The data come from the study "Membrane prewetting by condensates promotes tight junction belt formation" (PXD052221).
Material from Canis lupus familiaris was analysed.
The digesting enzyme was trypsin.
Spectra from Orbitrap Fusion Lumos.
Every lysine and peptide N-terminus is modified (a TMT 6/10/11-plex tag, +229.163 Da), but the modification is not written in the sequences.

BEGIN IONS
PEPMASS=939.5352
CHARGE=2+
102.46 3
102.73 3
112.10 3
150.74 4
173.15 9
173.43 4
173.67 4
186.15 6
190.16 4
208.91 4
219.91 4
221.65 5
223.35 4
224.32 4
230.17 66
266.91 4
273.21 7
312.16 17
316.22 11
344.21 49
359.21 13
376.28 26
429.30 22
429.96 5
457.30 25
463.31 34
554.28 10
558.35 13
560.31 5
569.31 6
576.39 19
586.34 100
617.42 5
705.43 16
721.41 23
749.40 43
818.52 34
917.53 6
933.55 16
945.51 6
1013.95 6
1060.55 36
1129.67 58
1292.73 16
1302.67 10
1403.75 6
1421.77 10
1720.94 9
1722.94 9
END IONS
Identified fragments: 376.28 y(1) +K, 463.31 y(2) +S, 576.39 y(3) +I, 705.43 y(4) +E, 818.52 y(5) +L, 933.55 y(6) +D, 1129.67 y(8) +PV, 1292.73 y(9) +Y, 1421.77 y(10) +E, 344.21 b(1) +N, 457.30 b(2) +I, 586.34 b(3) +E, 749.40 b(4) +Y, 1060.55 b(7) +PVD, 1302.67 b(9) +LE, 1403.75 y(10)-H2O, 569.31 b(3)-NH3, 316.22 a(1), 429.30 a(2), 558.35 a(3), 721.41 a(4), 312.16 int. PVD, 554.28 int. PVDLE, 230.17 tag ion
Putative IDs:
1. NIEYPVDLEISK (confidence 99%)
Elemental formula: C80[13C]8H142N16[15N]2O26
Precursor mass error: +0.4 ppm
Intensity explained: 83%
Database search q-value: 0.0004
Neutral mass: 1877.056 Da
Order taken from the database: P5-V6